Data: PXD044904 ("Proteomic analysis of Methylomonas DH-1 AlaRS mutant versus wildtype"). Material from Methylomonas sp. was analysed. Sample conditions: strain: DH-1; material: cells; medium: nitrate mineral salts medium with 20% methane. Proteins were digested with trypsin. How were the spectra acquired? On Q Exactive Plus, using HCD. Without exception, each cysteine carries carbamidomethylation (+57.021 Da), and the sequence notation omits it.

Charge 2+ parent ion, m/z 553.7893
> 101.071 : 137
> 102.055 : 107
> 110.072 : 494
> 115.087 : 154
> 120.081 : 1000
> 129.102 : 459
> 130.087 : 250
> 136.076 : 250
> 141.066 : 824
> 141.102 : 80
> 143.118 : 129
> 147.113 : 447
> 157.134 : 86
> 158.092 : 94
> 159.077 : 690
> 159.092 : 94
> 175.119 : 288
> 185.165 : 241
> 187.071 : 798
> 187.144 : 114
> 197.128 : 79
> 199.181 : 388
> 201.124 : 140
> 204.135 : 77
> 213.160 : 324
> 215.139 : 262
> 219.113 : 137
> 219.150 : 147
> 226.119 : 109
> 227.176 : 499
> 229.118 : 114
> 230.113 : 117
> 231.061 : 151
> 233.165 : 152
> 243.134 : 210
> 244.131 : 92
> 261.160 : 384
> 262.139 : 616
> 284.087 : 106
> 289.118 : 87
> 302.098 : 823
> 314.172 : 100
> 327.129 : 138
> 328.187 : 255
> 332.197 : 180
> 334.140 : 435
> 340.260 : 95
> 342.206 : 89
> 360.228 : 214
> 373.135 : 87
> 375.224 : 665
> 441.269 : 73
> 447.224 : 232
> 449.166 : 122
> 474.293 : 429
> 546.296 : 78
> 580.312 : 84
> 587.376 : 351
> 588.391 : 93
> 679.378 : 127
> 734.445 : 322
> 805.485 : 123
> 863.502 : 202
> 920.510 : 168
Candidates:
* ADDAFLVLDK (prob. 99%)
Molecular formula: C50H79N11O17 | Cleavages seen: 8 of 9 | Source protein: Haemolysin-type calcium binding-related domain-containing protein (A1356_01075, A0AA91I5A1) | Protein positions: 70-79 | Order not fixed by the main ion series: A1-D2
Peaks accounted for:
* 120.081 = imm(F)
* 129.102 = y1-H2O
* 130.087 = y1-NH3
* 147.113 = y1
* 159.077 = a2
* 185.165 = int LV-CO
* 187.071 = b2
* 201.124 = int LD-CO
* 213.160 = int LV
* 219.113 = int AF
* 229.118 = int LD
* 231.061 = int DD
* 233.165 = int FL-CO
* 244.131 = y2-H2O
* 261.160 = int FL
* 262.139 = y2
* 284.087 = b3-H2O
* 302.098 = b3
* 328.187 = int VLD
* 332.197 = int AFL
* 334.140 = int DAF
* 360.228 = int FLV
* 373.135 = b4
* 375.224 = y3
* 441.269 = int LVLD
* 447.224 = int DAFL
* 449.166 = int DDAF
* 474.293 = y4
* 587.376 = y5
* 734.445 = y6
* 805.485 = y7
* 920.510 = y8